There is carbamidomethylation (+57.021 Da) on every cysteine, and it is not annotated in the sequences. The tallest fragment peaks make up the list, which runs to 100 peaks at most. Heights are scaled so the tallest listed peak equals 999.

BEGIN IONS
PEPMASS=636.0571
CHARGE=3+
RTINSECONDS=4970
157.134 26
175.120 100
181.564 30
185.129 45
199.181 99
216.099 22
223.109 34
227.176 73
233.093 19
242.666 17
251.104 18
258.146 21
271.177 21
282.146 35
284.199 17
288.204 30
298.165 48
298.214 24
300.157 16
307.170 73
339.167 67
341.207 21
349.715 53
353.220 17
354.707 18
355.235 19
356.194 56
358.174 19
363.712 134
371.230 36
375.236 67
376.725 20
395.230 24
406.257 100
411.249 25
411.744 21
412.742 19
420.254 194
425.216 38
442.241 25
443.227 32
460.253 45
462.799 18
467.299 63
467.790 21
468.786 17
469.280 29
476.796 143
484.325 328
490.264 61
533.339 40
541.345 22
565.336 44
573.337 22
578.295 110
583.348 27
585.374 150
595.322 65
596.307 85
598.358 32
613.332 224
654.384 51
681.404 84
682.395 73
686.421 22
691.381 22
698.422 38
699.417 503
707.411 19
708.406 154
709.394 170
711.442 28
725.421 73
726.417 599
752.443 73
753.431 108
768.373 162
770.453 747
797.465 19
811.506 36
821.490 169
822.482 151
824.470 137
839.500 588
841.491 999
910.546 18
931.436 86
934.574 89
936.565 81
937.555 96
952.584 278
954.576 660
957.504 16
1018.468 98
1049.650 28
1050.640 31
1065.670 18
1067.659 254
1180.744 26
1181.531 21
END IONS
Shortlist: {"QGK(ac)SK(ac)LIIIAANTPVLR": "85%"}
PTMs: acetylation on K3 and acetylation on K5
Precursor error: +4.4 ppm
Share of listed intensity explained: 85%
Bond coverage: 13 of 16
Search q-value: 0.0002
Order not fixed by the main ion series: Q1-K3, P14-V15
Assigned peaks: 157.134 = int. IA-CO, 175.120 = y1+, 185.129 = int. IA, 199.181 = int. LI-CO, 216.099 = int. NT, 227.176 = int. LI, 242.666 = y4++, 258.146 = int. K(ac)S, 271.177 = y2-NH3+, 284.199 = int. K(ac)L, 288.204 = y2+, 298.165 = b5-H2O++, 298.214 = int. IIA, 307.170 = b5++, 339.167 = b3-NH3+, 341.207 = y6-H2O++, 353.220 = int. SK(ac)L-H2O, 354.707 = b6-H2O++, 356.194 = b3+, 358.174 = int. AANT, 363.712 = b6++, 371.230 = int. SK(ac)L, 376.725 = y7-H2O++, 411.249 = b7-H2O++, 411.744 = b7-NH3++, 420.254 = b7++, 425.216 = b4-H2O+, 443.227 = b4+, 467.299 = y4-NH3+, 467.790 = b8-H2O++, 468.786 = y9-H2O++, 469.280 = y9-NH3++, 476.796 = b8++, 484.325 = y4+, 533.339 = b9++, 585.374 = y5+, 595.322 = b5-H2O+, 596.307 = b5-NH3+, 613.332 = b5+, 681.404 = y6-H2O+, 682.395 = y6-NH3+, 698.422 = a6+, 699.417 = y6+, 708.406 = b6-H2O+, 709.394 = b6-NH3+, 726.417 = b6+, 752.443 = y7-H2O+, 753.431 = y7-NH3+, 770.453 = y7+, 811.506 = a7+, 821.490 = b7-H2O+, 822.482 = b7-NH3+, 824.470 = y8-NH3+, 839.500 = b7+, 841.491 = y8+, 934.574 = b8-H2O+, 936.565 = y9-H2O+, 937.555 = y9-NH3+, 952.584 = b8+, 954.576 = y9+, 1049.650 = y10-H2O+, 1050.640 = y10-NH3+, 1065.670 = b9+, 1067.659 = y10+, 1180.744 = y11+

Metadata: The sample was sourced from Saccharomyces cerevisiae. Experimental condition: material: cells; medium: medium lacking leucine and uracil. enzyme=trypsin. Spectra were recorded on Orbitrap Eclipse using HCD fragmentation.